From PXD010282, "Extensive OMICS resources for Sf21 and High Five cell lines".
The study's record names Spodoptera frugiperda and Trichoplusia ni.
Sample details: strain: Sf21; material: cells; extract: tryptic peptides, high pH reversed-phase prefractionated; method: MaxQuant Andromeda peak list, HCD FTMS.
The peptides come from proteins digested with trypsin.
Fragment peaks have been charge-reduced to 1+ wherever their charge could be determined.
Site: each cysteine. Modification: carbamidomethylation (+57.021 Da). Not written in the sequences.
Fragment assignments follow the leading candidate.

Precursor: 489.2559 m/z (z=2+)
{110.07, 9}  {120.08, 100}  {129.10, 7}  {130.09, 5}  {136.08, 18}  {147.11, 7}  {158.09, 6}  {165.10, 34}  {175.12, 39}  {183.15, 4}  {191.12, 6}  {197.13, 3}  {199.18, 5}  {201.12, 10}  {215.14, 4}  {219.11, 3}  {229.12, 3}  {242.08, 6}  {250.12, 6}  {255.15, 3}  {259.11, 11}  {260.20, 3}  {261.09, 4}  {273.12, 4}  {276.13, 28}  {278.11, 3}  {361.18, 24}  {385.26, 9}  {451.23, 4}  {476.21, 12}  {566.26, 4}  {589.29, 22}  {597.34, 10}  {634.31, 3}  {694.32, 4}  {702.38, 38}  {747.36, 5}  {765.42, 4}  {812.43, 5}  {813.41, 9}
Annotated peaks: {"120.08": "imm. F", "158.09": "y1-17", "175.12": "y1", "201.12": "internal-ID-28", "229.12": "internal-ID", "259.11": "b2-17", "273.12": "y2-17", "276.13": "b2", "361.18": "y3", "476.21": "y4", "589.29": "y5", "702.38": "y6", "812.43": "y7-18", "813.41": "y7-17"}
Best match: FQIIDADR
Match probability: 0.99
Other possibilities: none in contention
Modified residues: none; Formula: C43H68N12O14; Calculated mass: 976.4978 Da